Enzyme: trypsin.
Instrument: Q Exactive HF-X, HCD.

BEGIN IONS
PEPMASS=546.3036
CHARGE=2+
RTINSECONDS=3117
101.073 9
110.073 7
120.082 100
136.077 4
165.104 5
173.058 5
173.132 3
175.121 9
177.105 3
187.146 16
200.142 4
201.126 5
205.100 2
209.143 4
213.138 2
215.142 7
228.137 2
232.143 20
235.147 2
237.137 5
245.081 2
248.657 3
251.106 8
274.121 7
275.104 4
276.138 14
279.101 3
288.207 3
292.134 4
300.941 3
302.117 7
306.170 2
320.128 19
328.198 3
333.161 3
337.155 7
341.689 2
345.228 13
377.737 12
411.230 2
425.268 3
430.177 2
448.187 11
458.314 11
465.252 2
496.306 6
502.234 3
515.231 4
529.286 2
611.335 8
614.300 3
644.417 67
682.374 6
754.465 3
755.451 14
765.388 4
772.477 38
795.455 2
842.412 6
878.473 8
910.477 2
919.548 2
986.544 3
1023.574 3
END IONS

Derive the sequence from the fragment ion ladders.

The precursor's neutral mass is 1090.593 Da, given m/z 546.3036 and charge 2+.

Reading the y ions from the C-terminus, with water plus a proton (19.018) as the start:
y1 175.121: +156.103 = R
y2 232.143: +57.022 = G
y3 345.228: +113.085 = L/I
y4 458.314: +113.086 = L/I
y6 644.417: +186.103 = a gap consistent with S + V
y7 772.477: +128.060 = Q
y8 919.548: +147.071 = F
Delta mass, final y ion to intact peptide (MH+): 172.05 = a gap consistent with D + G

Start at 1.007 (a proton) and follow the b series from the N-terminus:
b2 173.058: +172.051 = a gap consistent with D + G
b3 320.128: +147.070 = F
b4 448.187: +128.059 = Q

The steps fix [172.051]FQ[186.103]LLGR, where a mass stands for residues that they leave open. L stands for leucine or isoleucine, which have the same mass.

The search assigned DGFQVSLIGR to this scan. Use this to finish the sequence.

- DG: calculated 172.048, observed 172.051
- VS: calculated 186.100, observed 186.103
Its calculated mass is 1090.577 Da, and the precursor gives 1090.593.

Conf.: very high
Peak annotations:
- 101.073: imm. Q
- 120.082: imm. F
- 173.058: b2
- 173.132: int SL-CO
- 175.121: y1
- 177.105: int GF-CO
- 200.142: int QV-CO
- 201.126: int SL
- 205.100: int GF
- 228.137: int QV
- 232.143: y2
- 276.138: int FQ
- 292.134: a3
- 302.117: b3-H2O
- 320.128: b3
- 328.198: y3-NH3
- 333.161: int GFQ
- 345.228: y3
- 377.737: y7-H2O++
- 430.177: b4-H2O
- 448.187: b4
- 458.314: y4
- 644.417: y6
- 754.465: y7-H2O
- 755.451: y7-NH3
- 772.477: y7
- 919.548: y8